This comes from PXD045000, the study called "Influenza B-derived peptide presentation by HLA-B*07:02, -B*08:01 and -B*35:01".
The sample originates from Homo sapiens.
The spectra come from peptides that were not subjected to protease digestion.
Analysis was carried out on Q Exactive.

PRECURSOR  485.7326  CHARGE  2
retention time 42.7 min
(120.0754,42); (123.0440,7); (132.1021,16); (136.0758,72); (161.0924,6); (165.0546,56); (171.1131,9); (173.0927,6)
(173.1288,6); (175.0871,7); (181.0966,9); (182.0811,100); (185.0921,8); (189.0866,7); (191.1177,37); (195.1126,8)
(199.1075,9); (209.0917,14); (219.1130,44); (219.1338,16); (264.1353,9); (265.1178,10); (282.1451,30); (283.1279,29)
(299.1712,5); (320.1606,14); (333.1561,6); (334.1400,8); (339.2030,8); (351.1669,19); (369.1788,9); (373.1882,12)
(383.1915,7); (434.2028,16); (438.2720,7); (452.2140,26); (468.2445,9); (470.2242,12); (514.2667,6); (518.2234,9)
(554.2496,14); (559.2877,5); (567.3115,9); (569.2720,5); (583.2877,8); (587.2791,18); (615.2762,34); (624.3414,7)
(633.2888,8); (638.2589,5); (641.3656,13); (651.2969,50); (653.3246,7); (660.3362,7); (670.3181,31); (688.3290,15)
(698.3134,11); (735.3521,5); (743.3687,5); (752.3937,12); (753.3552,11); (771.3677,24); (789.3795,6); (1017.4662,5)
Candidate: FATPPSSTY 99%
Monoisotopic mass: 969.4444 Da | Mass error: +6.5 ppm | Share of listed intensity explained: 58% | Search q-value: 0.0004 | Taxon: Homo sapiens | Measured neutral mass: 969.451 Da | Order taken from the database: F1-A2
Peak identities:
- 182.0811: y1
- 283.1279: y2
- 554.2496: y5
- 651.2969: y6
- 219.1130: b2
- 320.1606: b3
- 514.2667: b5
- 688.3290: b7
- 789.3795: b8
- 265.1178: y2-18
- 633.2888: y6-18
- 583.2877: b6-18
- 670.3181: b7-18
- 771.3677: b8-18
- 191.1177: a2
- 660.3362: a7
- 161.0924: int. ST-28
- 171.1131: int. TP-28
- 173.0927: int. AT
- 181.0966: int. TP-18
- 185.0921: int. PS
- 189.0866: int. ST
- 195.1126: int. PP
- 199.1075: int. TP
- 264.1353: int. PPS-18
- 282.1451: int. PPS
- 369.1788: int. PPSS
- 383.1915: int. TPPS
- 470.2242: int. PPSST
- 136.0758: imm. Y